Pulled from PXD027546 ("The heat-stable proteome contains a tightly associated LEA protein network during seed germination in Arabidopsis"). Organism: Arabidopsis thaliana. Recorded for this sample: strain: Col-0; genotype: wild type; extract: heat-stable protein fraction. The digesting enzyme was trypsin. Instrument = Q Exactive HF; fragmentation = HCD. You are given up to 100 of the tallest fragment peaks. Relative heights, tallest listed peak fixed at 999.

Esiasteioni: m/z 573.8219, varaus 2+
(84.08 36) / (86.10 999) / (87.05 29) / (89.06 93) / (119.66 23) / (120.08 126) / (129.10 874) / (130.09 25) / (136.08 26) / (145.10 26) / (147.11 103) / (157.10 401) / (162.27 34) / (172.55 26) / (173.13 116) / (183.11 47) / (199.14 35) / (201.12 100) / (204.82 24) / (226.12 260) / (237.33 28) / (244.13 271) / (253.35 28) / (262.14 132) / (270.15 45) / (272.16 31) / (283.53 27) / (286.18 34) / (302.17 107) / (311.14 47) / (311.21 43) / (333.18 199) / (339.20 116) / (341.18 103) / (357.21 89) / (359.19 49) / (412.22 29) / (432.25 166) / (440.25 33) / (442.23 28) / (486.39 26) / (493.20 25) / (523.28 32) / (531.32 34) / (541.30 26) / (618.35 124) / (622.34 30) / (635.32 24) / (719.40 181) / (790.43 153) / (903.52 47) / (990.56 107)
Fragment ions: 86.10 L/I immonium, 129.10 a1, 157.10 b1, 244.13 b2, 226.12 b2-H2O, 333.18 y3, 719.40 y7, 432.25 y4, 790.43 y8, 262.14 y2, 618.35 y6, 339.20 b3-H2O, 173.13 int SL-CO, 990.56 y10, 147.11 y1, 201.12 int SL, 357.21 b3, 359.19 int ATSV, 183.11 int SL-H2O, 903.52 y9, 84.08 K-NH3 immonium, 199.14 int VV, 286.18 int LAT, 531.32 y5, 272.16 int SLA, 130.09 y1-NH3
Best candidate: [Carbamyl]-ISLATSVVADK
P(correct): 90%
Modifications: carbamylation on the N-terminus
Formula: C49H87N13O18
Precursor error: +0.0 ppm
Matched intensity: 81%
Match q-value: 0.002
Neutral mass: 1145.629 Da